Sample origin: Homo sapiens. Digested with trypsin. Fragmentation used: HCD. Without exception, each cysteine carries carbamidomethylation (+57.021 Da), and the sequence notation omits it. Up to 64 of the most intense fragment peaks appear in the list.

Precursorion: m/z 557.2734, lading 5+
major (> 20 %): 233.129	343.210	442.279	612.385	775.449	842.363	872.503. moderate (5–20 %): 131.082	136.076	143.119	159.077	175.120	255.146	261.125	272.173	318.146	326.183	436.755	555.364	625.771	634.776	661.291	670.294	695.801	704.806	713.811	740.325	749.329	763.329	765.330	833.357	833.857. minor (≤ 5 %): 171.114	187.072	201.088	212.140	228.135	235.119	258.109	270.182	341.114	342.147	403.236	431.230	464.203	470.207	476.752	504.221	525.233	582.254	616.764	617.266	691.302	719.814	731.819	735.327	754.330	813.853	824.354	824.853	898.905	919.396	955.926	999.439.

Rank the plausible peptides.
* TGSGGPGNHPHGPDASAEGLNPYGLVAPR, almost certain

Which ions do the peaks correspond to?
y6 612.385
y4 442.279
int PY-CO 233.129
b19++ 842.363
y7 775.449
y3 343.210
y8 872.503
y2-NH3 255.146
b16-H2O++ 704.806
y5 555.364
b2 159.077
y2 272.173
int PYG 318.146
y8++ 436.755
y1 175.120
immonium Y 136.076
b17-H2O++ 740.325
b19-NH3++ 833.857
int GL-CO 143.119
b19-H2O++ 833.357
b17++ 749.329
int PY 261.125
b16++ 713.811
b14++ 634.776
b15++ 670.294
a2 131.082
b14-H2O++ 625.771
b9 765.330
y3-NH3 326.183
b15-H2O++ 661.291
int GL 171.114
b20++ 898.905
b21++ 955.926
int AEG 258.109
b18++ 813.853
int LN 228.135
int GLV 270.182
int DA 187.072
int HP 235.119
b11 999.439
int PHGPD 504.221
int AE 201.088
int PYGL 431.230

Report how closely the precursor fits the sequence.
The expected m/z is 557.2717, making the error +3.1 ppm.

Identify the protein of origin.
Fermitin family homolog 3 (FERMT3, Q86UX7), residues 482 to 510.